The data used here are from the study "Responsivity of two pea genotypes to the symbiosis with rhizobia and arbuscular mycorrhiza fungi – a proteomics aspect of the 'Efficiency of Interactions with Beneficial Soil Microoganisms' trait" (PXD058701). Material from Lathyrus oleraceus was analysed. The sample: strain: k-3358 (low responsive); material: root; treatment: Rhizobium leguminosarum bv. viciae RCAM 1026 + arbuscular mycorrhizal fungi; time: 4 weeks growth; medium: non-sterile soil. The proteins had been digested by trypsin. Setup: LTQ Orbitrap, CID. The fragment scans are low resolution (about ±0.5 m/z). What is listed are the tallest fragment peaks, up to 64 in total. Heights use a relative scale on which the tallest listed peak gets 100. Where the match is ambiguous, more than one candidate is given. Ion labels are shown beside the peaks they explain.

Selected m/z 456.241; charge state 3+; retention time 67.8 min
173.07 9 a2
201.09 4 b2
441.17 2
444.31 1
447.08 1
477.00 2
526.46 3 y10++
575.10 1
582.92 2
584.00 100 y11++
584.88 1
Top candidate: SIDVATTSETSKK (0.90)
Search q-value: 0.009 | Organism: Pisum sativum | Measured neutral mass: 1365.701 Da | Order taken from the database: S1-I2, V4-K13